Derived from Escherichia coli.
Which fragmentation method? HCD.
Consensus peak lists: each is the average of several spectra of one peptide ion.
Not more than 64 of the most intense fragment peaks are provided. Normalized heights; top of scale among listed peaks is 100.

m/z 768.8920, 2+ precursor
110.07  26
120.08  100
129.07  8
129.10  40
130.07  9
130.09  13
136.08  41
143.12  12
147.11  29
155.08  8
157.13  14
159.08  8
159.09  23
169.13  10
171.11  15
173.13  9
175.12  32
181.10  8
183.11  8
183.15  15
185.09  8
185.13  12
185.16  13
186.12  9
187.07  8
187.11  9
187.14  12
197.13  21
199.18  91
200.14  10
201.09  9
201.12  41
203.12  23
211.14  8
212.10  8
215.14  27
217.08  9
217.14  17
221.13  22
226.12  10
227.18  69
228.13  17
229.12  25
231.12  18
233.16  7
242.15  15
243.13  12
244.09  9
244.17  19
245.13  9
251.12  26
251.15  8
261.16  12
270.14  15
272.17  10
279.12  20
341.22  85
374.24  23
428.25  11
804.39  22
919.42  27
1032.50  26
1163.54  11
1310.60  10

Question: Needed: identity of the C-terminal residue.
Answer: Lysine [K].

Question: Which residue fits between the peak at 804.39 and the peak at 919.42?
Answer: The separation is 115.03, consistent with aspartate (D) at residue mass 115.03.

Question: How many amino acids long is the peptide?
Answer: Number of residues: 14.

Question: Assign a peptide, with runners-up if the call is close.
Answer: {"LIFMLDGGDFSPPK": "99%"}

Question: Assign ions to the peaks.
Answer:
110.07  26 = ?
120.08  100 = immonium F
129.07  8 = ?
129.10  40 = y1-H2O
130.07  9 = ?
130.09  13 = y1-NH3
136.08  41 = ?
143.12  12 = ?
147.11  29 = y1
155.08  8 = ?
157.13  14 = ?
159.08  8 = ?
159.09  23 = ?
169.13  10 = ?
171.11  15 = ?
173.13  9 = ?
175.12  32 = ?
181.10  8 = ?
183.11  8 = ?
183.15  15 = ?
185.09  8 = internal SP
185.13  12 = ?
185.16  13 = ?
186.12  9 = ?
187.07  8 = ?
187.11  9 = ?
187.14  12 = ?
197.13  21 = ?
199.18  91 = a2
200.14  10 = ?
201.09  9 = ?
201.12  41 = internal LD-CO
203.12  23 = ?
211.14  8 = ?
212.10  8 = ?
215.14  27 = ?
217.08  9 = ?
217.14  17 = internal ML-CO
221.13  22 = ?
226.12  10 = ?
227.18  69 = b2
228.13  17 = ?
229.12  25 = internal LD
231.12  18 = ?
233.16  7 = internal IF-CO
242.15  15 = ?
243.13  12 = ?
244.09  9 = ?
244.17  19 = y2
245.13  9 = internal ML
251.12  26 = internal FM-CO
251.15  8 = ?
261.16  12 = internal IF
270.14  15 = ?
272.17  10 = ?
279.12  20 = internal FM
341.22  85 = y3
374.24  23 = b3
428.25  11 = y4
804.39  22 = y8
919.42  27 = y9
1032.50  26 = y10
1163.54  11 = y11
1310.60  10 = y12

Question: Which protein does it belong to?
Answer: HTH-type transcriptional regulator AscG (ascG, P24242), residues 306 to 319.

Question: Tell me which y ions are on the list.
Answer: y1, y2, y3, y4, y8, y9, y10, y11 and y12.

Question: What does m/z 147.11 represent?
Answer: The annotation at m/z 147.11 is y1, which stands for the last residue (K), charge 1+.

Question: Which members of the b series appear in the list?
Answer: b2 and b3.